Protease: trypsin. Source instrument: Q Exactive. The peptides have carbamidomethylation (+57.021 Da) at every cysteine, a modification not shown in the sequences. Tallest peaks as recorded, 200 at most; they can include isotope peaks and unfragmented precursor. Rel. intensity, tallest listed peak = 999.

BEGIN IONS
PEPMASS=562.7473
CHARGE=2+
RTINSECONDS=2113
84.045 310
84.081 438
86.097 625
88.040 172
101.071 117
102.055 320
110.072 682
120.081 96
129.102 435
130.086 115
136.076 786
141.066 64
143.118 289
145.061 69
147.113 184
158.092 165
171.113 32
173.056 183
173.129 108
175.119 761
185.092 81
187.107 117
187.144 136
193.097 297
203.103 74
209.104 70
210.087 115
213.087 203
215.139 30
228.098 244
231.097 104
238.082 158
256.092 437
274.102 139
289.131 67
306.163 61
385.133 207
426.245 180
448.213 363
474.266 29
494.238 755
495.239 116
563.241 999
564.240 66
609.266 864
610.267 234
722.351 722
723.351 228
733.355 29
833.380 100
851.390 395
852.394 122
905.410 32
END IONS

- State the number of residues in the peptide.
  A total of 10 residues.

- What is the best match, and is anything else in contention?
  #1 DGTEIDSTMR 0.99

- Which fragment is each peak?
  imm. E-18 84.045, imm. L/I 86.097, a1 88.040, imm. E 102.055, a2 145.061, y1-17 158.092, b2 173.056, y1 175.119, internal-TE-28 203.103, internal-TE-18 213.087, internal-TE 231.097, b3-18 256.092, b3 274.102, y2-17 289.131, y2 306.163, b4-18 385.133, y4 494.238, y4 13C 495.239, y5 609.266, y5 13C 610.267, y6 722.351, y6 13C 723.351, y7-18 833.380, y7 851.390, y7 13C 852.394